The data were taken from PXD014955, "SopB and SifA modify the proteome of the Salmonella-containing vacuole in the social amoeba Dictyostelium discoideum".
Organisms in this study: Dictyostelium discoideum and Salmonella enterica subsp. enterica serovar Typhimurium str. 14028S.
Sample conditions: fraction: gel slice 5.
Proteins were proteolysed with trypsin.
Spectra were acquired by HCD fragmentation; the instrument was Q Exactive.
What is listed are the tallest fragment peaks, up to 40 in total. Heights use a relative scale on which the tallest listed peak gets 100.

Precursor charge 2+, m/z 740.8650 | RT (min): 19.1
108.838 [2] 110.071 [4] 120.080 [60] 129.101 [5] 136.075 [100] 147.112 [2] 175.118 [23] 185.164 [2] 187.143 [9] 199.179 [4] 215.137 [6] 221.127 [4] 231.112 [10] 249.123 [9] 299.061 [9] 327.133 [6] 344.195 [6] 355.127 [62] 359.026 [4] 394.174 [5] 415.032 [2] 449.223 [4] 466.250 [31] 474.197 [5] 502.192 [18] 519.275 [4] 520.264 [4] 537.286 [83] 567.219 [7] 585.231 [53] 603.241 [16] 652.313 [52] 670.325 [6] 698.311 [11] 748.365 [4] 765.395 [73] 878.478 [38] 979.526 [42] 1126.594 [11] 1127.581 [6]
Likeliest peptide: (+27.99)-YYFTIIDAPGHR
Probability correct: 0.90
Mods: formylation on the N-terminus | Calculated monoisotopic mass: 1479.7147 Da | Mass error: +0.5 ppm | Matched intensity: 92% | Neutral mass: 1479.715 Da | Order taken from the database: Y1-Y2, P9-H11
Marked peaks:
108.838 [2] [?] 110.071 [4] [immonium H] 120.080 [60] [immonium F] 129.101 [5] [?] 136.075 [100] [immonium Y] 147.112 [2] [?] 175.118 [23] [y1] 185.164 [2] [?] 187.143 [9] [internal TI-CO] 199.179 [4] [?] 215.137 [6] [internal TI] 221.127 [4] [internal FT-CO] 231.112 [10] [internal FT-H2O] 249.123 [9] [internal FT] 299.061 [9] [?] 327.133 [6] [a2] 344.195 [6] [?] 355.127 [62] [b2] 359.026 [4] [?] 394.174 [5] [?] 415.032 [2] [?] 449.223 [4] [y4-NH3] 466.250 [31] [y4] 474.197 [5] [a3] 502.192 [18] [b3] 519.275 [4] [?] 520.264 [4] [y5-NH3] 537.286 [83] [y5] 567.219 [7] [?] 585.231 [53] [b4-H2O] 603.241 [16] [b4] 652.313 [52] [y6] 670.325 [6] [?] 698.311 [11] [b5-H2O] 748.365 [4] [y7-NH3] 765.395 [73] [y7] 878.478 [38] [y8] 979.526 [42] [y9] 1126.594 [11] [y10] 1127.581 [6] [?]